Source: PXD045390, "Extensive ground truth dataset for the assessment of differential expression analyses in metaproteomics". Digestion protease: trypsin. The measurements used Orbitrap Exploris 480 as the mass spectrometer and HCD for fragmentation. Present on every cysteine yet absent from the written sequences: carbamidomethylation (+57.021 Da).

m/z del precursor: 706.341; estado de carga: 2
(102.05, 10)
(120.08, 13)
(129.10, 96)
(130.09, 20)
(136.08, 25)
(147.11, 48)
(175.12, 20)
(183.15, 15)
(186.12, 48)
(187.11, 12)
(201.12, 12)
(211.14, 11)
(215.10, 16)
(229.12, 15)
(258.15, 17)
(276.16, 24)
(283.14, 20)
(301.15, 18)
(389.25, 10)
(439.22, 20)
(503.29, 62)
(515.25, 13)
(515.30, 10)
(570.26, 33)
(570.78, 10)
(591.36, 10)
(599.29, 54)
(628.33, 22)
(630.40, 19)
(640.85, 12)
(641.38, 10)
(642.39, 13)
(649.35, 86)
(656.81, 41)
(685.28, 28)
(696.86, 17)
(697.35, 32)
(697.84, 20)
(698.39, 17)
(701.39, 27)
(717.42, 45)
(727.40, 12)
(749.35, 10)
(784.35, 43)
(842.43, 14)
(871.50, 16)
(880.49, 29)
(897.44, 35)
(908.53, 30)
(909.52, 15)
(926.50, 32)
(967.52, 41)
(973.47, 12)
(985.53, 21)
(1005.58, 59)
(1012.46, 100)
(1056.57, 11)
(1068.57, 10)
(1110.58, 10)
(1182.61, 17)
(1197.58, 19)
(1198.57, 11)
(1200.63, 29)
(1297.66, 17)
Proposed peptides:
1. VDGKDIVDMYEK	99%
Elemental formula: C61H98N14O22S | Monoisotopic mass: 1410.6701 Da | Matched intensity: 46% | Cleavages seen: 11 of 11 | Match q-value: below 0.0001 | Observed mass: 1410.667 Da
Annotated peaks: {"1012.46": "y_8", "129.10": "y_1-H2O", "599.29": "y_10²⁺", "186.12": "int. GK", "147.11": "y_1", "784.35": "y_6", "656.81": "y_11²⁺", "897.44": "y_7", "570.26": "y_4", "136.08": "imm(Y)", "276.16": "y_2", "628.33": "b_6", "130.09": "y_1-NH3", "439.22": "y_3", "1197.58": "y_10", "301.15": "int. DGK", "258.15": "y_2-H2O", "215.10": "b_2", "842.43": "b_8", "515.25": "b_5", "973.47": "b_9", "187.11": "a_2", "727.40": "b_7", "102.05": "imm(E)", "570.78": "y_9²⁺"}
Likely also present: LDGGTSYSGAIITR, charge 2, m/z 705.87; its peaks: y_1 175.12, b_2 229.12, y_3 389.25, y_6 630.40, y_7 717.42, y_8 880.49, y_9 967.52, y_10 1068.57, y_12 1182.61